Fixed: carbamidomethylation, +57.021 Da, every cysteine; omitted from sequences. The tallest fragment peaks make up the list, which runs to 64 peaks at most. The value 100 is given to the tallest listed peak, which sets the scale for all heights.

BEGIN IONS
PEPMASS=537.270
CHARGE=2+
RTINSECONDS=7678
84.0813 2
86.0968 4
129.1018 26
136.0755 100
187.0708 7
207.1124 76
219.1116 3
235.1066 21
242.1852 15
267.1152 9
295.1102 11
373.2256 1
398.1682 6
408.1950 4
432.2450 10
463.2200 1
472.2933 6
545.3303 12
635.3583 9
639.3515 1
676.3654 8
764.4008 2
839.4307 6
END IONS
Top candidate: AYYMLKVEG
Chance of being right: 0.99
Calculated mass: 1072.5263 Da
Matched intensity: 88%
Organism: Pseudomonas putida
Neutral mass: 1072.525 Da
Peaks accounted for:
ion	m/z
imm K-17	84.0813
imm L/I	86.0968
imm Y	136.0755
y2-18	187.0708
a2	207.1124
b2	235.1066
LK internal	242.1852
YM-28 internal	267.1152
YM internal	295.1102
MLK internal	373.2256
b3	398.1682
YML internal	408.1950
y4	432.2450
MLKV internal	472.2933
y5	545.3303
y6	676.3654
y7	839.4307

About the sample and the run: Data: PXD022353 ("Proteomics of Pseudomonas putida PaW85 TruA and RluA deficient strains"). organism=Pseudomonas putida KT2440. Sample conditions: strain: PaW85 (KT2440 isogenic); material: whole cells; genotype: wild type; medium: M9 glucose + casamino acids; time: mid-log phase. Cleavage enzyme: trypsin. Measurements were performed with LTQ Orbitrap XL as the instrument.